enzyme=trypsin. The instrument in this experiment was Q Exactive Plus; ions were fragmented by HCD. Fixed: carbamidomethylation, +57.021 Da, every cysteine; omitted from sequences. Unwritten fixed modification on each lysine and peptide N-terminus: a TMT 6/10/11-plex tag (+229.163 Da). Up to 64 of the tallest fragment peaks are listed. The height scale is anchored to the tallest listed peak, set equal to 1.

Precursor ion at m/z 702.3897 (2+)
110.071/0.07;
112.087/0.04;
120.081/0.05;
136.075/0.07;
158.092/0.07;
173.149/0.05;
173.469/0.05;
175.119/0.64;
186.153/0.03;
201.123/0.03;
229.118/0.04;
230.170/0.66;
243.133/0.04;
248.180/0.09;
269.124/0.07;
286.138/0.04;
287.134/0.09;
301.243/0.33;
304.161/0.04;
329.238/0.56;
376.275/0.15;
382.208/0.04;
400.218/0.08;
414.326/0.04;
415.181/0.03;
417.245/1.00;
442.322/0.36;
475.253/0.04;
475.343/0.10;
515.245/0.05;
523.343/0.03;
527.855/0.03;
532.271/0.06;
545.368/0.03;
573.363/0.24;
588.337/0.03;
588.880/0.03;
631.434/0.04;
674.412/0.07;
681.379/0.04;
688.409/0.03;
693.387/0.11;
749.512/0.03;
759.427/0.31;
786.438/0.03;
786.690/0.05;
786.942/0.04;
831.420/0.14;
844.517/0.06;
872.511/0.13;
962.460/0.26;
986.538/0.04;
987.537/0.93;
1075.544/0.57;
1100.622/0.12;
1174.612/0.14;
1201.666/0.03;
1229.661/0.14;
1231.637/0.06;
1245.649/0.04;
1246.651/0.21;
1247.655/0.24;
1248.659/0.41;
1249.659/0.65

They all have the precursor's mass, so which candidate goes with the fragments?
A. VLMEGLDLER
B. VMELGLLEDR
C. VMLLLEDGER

A (VLMEGLDLER).

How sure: very strong, 99%
Fragment assignments:
y(1) 175.119
y(2) 304.161
y(3) 417.245
y(4) 532.271
y(7) 831.420
y(8) 962.460
y(9) 1075.544
b(1) 329.238
b(2) 442.322
b(3) 573.363
b(5) 759.427
b(6) 872.511
b(7) 987.537
b(8) 1100.622
b(9) 1229.661
y(1)-NH3 158.092
y(2)-NH3 287.134
y(3)-NH3 400.218
y(4)-NH3 515.245
a(1) 301.243
a(2) 414.326
a(3) 545.368
a(6) 844.517
a(9) 1201.666
precursor-H2O++ 693.387
int LD-CO 201.123
int LD 229.118
int LE 243.133
int GLD 286.138
int EGLD 415.181
immonium R-NH3 112.087
tag ion 230.170